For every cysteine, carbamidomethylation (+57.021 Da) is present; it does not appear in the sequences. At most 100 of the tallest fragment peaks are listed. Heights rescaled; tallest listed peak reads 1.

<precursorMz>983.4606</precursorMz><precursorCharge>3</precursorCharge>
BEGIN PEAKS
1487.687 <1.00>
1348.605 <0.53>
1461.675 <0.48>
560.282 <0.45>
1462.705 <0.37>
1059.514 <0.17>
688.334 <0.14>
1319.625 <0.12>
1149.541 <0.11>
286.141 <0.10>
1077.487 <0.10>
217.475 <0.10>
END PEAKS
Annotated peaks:
mz,ion
560.28,y5
688.33,y6
1059.51,y9
1487.69,y13
1077.49,b9
1348.61,b12
1461.68,b13
1149.54,y21-H2O^2+
Possible peptides:
* EFAREDESIAAEIPAMEEELQGAQER [0.60]

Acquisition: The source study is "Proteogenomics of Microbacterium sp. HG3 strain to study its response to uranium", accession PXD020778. This sample is of Microbacterium sp. origin. Sample conditions: strain: HG3. Digestion enzyme: trypsin. Tandem mass spectra were obtained on Q Exactive HF.